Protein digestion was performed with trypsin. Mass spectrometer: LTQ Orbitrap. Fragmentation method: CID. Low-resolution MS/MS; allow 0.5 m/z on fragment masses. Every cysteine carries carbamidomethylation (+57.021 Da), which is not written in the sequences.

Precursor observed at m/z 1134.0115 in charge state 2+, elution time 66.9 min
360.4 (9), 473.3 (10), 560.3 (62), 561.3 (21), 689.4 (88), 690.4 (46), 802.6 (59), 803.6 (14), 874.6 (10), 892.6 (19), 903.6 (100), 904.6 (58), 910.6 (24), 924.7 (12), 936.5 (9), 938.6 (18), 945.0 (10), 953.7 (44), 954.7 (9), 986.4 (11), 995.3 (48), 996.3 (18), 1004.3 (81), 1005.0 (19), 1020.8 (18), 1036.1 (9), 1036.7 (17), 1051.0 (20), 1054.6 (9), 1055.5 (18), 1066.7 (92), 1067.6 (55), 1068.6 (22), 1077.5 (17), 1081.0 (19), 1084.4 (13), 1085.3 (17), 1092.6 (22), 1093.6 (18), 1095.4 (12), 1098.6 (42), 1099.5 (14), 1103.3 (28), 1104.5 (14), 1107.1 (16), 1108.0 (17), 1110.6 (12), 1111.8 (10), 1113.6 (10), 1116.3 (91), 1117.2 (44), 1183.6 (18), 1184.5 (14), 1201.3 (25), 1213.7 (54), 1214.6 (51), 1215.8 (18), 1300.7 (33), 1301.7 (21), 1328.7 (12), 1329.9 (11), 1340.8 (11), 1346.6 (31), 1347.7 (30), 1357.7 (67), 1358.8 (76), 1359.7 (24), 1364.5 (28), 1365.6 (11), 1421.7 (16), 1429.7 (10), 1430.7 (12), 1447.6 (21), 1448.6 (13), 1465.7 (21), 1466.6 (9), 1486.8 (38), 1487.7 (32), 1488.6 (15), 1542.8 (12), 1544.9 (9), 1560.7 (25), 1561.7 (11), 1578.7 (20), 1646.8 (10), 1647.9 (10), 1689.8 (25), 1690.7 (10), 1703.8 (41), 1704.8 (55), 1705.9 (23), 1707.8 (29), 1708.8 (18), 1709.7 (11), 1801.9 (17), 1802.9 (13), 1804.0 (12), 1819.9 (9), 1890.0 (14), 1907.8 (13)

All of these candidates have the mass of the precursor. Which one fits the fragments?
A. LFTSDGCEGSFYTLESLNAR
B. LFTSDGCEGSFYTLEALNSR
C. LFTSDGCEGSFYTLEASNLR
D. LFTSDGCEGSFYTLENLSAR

A = LFTSDGCEGSFYTLESLNAR. Number of matched b and y ions: 24 for A, 21 for B, 21 for C and 21 for D.

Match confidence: 90%
Assignments:
m/z 360.4: y(3)
m/z 473.3: y(4)
m/z 560.3: y(5)
m/z 561.3: y(5) iso1
m/z 689.4: y(6)
m/z 690.4: y(6) iso1
m/z 802.6: y(7)
m/z 803.6: y(7) iso1
m/z 903.6: y(8)
m/z 904.6: y(8) iso1
m/z 953.7: y(17)²⁺
m/z 1004.3: y(18)²⁺
m/z 1054.6: b(10)
m/z 1066.7: y(9)
m/z 1067.6: y(9) iso1
m/z 1077.5: y(19)²⁺
m/z 1183.6: b(11)-H2O
m/z 1184.5: b(11)-H2O iso1
m/z 1213.7: y(10)
m/z 1214.6: y(10) iso1
m/z 1300.7: y(11)
m/z 1301.7: y(11) iso1
m/z 1346.6: b(12)-H2O
m/z 1347.7: b(12)-H2O iso1
m/z 1357.7: y(12)
m/z 1364.5: b(12)
m/z 1365.6: b(12) iso1
m/z 1447.6: b(13)-H2O
m/z 1448.6: b(13)-H2O iso1
m/z 1465.7: b(13)
m/z 1466.6: b(13) iso1
m/z 1486.8: y(13)
m/z 1487.7: y(13) iso1
m/z 1560.7: b(14)-H2O
m/z 1561.7: b(14)-H2O iso1
m/z 1578.7: b(14)
m/z 1646.8: y(14)
m/z 1647.9: y(14) iso1
m/z 1689.8: b(15)-H2O
m/z 1690.7: b(15)-H2O iso1
m/z 1703.8: y(15)
m/z 1707.8: b(15)
m/z 1708.8: b(15) iso1
m/z 1890.0: b(17)-H2O
m/z 1907.8: b(17)